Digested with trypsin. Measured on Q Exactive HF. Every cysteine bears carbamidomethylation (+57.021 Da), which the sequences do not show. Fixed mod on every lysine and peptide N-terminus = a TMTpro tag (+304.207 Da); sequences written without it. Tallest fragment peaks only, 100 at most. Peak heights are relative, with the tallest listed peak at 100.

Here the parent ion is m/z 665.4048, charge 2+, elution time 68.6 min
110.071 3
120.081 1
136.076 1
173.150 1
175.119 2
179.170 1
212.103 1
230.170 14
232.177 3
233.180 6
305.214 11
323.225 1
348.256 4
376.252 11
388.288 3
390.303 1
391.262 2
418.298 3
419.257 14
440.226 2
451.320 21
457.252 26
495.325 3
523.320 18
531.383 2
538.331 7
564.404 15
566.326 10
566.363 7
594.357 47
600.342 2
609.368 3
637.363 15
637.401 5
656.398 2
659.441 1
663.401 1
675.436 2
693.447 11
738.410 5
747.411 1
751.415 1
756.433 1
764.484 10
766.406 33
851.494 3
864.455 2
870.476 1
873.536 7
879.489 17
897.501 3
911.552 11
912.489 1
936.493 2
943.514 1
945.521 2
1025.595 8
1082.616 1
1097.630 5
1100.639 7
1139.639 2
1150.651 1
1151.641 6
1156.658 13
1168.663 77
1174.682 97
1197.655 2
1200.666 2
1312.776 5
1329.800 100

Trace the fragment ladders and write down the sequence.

The precursor ion (m/z 665.4048, charge 2+) has a neutral mass of 1328.795 Da.

y ladder, starting at 19.018 for water plus a proton, read from the C-terminus:
y1 451.320: +432.302 = K(+304.21)
y2 564.404: +113.084 = L/I
y3 693.447: +129.043 = E
Gap between the last y ion and the whole peptide (MH+): 636.36 = an unassigned stretch

b series from the N-terminal end, starting value H+ (1.007):
b1 376.252: +375.245 = A with the terminal +304.21
b2 523.320: +147.068 = F
b? 637.363: +114.043 = a mass that would fit N, or G + G
b? 766.406: +129.043 = E
b? 879.489: +113.083 = L/I
From the final b ion to the whole peptide (MH+ minus water): 432.30 = K(+304.21)

Together the steps give AF{114.043}ELK, with each open stretch written as its mass. Leu and Ile weigh the same, so both are written L.

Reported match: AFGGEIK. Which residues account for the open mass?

- GG: calculated 114.043, observed 114.043
Its calculated mass is 1328.795 Da, and the precursor gives 1328.795.

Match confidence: probable, 95%
Peak annotations: {"120.081": "immonium F", "305.214": "tag ion", "348.256": "a1", "376.252": "b1", "451.320": "y1", "495.325": "a2", "523.320": "b2", "564.404": "y2", "609.368": "a4", "637.363": "b4", "656.398": "precursor-H2O 2+", "675.436": "y3-H2O", "693.447": "y3", "738.410": "a5", "766.406": "b5", "851.494": "a6", "879.489": "b6", "1329.800": "precursor"}